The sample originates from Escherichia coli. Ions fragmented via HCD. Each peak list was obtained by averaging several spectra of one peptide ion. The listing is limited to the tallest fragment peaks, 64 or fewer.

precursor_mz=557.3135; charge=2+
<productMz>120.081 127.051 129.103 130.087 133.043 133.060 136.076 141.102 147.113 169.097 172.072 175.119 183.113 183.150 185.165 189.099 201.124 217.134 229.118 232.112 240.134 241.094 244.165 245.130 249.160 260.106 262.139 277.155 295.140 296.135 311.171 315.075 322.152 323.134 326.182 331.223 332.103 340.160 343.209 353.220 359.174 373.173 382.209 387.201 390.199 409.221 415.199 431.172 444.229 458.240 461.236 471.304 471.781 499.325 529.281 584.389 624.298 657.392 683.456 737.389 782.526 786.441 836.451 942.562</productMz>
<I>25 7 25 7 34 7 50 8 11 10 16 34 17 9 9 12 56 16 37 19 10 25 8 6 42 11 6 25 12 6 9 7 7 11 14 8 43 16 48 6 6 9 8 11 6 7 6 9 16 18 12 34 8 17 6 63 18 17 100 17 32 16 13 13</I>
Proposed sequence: GNC[Carbamidomethyl]VVLKPAR
Estimated probability: 0.99
Other possibilities: none
Elemental formula: C47H84N16O13S | Calculated monoisotopic mass: 1112.6124 Da | Share of listed intensity explained: 39% | Protein: Aldehyde dehydrogenase B (aldB, P37685) | Protein positions: 188-197 | Species: Escherichia coli
Ion assignments: 683.456 y(6)+, 584.389 y(5)+, 343.209 y(3)+, 332.103 b(3)+, 471.304 y(4)+, 175.119 y(1)+, 133.043 C(cam) immonium, 782.526 y(7)+, 172.072 b(2)+, 326.182 y(3)-NH3+, 942.562 y(8)+, 431.172 b(4)+, 471.781 y(8)++, 315.075 b(3)-NH3+, 359.174 C[Carbamidomethyl]VV internal